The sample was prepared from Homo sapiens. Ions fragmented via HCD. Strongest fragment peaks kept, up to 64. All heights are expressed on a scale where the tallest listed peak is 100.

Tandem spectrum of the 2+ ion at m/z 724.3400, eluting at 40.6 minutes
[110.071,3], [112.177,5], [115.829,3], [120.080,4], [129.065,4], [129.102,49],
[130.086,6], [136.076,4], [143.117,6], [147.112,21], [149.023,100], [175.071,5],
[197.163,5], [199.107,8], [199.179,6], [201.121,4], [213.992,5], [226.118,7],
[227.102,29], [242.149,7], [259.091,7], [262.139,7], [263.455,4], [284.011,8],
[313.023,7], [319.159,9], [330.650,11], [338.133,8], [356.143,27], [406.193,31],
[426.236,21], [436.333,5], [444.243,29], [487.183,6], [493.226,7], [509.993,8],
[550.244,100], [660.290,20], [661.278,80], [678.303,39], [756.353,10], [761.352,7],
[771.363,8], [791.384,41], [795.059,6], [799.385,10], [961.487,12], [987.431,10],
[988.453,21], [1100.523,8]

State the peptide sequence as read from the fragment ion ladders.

Precursor at m/z 724.3400 and 2+, hence neutral mass 1446.665 Da.

The y-ion series, read from the C-terminus, with a start of 19.018 (water plus a proton):
y1 147.112: +128.094 = K
y2 262.139: +115.027 = D
y3 319.159: +57.020 = G
y4 406.193: +87.034 = S
y5 493.226: +87.033 = S
y6 550.244: +57.018 = G
y7 678.303: +128.059 = Q
y8 791.384: +113.081 = L/I
y10 961.487: +170.103 = maybe A + V, or G + L/I; order not shown
Remaining mass between the last y ion and MH+: 486.19 = unidentified residues

b series, read from the N-terminus, beginning at a proton (1.007):
b2 227.102: +226.095 = maybe E + P; order not shown
b3 356.143: +129.041 = E
b4 487.183: +131.040 = M

The steps fix [226.095]EM[170.103]LQGSSGDK, where a mass stands for residues that they leave open. Read L as L or I.

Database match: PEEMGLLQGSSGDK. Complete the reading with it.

226.095 Da is PE, whose residues add up to 226.095.
170.103 Da is GL, whose residues add up to 170.106.
The peptide's calculated mass is 1446.666 Da.

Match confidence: secure
Fragment ions: y1 (147.112); y2 (262.139); y3 (319.159); y4 (406.193); y5 (493.226); y6 (550.244); y7 (678.303); y8 (791.384); y10 (961.487); b2 (227.102); b3 (356.143); b4 (487.183); y1-H2O (129.102); y1-NH3 (130.086); y7-H2O (660.290); y7-NH3 (661.278); y7-H2O++ (330.650); b3-H2O (338.133); a2 (199.107); int SS (175.071); int LQ (242.149); int EE (259.091)